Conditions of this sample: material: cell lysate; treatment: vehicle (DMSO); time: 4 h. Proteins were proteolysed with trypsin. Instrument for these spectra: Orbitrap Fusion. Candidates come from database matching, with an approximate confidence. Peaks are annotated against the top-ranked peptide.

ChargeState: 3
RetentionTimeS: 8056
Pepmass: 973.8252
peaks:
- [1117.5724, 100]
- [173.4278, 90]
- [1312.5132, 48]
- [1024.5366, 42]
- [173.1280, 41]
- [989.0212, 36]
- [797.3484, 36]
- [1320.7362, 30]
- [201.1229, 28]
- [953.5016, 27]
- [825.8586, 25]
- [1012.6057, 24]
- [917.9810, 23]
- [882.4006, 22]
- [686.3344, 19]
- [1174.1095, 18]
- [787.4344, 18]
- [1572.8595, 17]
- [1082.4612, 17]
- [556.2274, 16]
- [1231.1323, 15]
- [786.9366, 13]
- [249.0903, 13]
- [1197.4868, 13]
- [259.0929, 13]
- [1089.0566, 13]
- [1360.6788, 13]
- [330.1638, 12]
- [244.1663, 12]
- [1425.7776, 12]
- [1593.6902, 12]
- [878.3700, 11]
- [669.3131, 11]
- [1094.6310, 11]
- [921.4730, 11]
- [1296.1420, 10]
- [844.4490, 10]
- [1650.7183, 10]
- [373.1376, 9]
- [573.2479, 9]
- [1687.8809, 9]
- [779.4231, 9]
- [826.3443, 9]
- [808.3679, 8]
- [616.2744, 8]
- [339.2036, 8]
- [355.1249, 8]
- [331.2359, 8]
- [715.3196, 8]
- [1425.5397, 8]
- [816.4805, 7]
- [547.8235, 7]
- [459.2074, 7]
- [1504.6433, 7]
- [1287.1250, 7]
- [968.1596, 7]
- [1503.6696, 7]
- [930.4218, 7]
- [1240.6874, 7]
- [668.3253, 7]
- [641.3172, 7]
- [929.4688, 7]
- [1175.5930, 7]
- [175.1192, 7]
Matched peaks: 331.2359 -> y3 +LAK | 816.4805 -> y7 | 1012.6057 -> y9 +PV | 1425.7776 -> y13 | 1572.8595 -> y14 +F | 786.9366 -> y14^2 | 1687.8809 -> y15 +D | 844.4490 -> y15^2 | 917.9810 -> y16^2 +F | 953.5016 -> y17^2 +A | 989.0212 -> y18^2 +A | 1024.5366 -> y19^2 +A | 1089.0566 -> y20^2 +E | 1117.5724 -> y21^2 +G | 1174.1095 -> y22^2 +L | 1231.1323 -> y23^2 +N | 201.1229 -> b2 +SL | 330.1638 -> b3 +E | 459.2074 -> b4 +E | 573.2479 -> b5 +N | 686.3344 -> b6 +L | 1287.1250 -> y24-17^2 | 556.2274 -> b5-17 | 668.3253 -> b6-18 | 669.3131 -> b6-17 | 173.1280 -> a2 | 968.1596 -> p-17^3 | 259.0929 -> EE internal | 355.1249 -> EEN-18 internal | 373.1376 -> EEN internal | 787.4344 -> y14^2 M+1
Matches:
1. SLEENLGEAAAFDFGQS[Formyl]LPVKEEVLAK (fairly confident, 85%)
2. another sequence or form (doubtful, 15%)
PTMs: formylation on S17
Monoisotopic mass: 2918.4549 Da
Precursor error: -0.4 ppm
Explained intensity: 54%
Organism: Enterocloster citroniae
Order taken from the database: S1-L2, G15-L18, P19-V20, K21-V24, L25-K27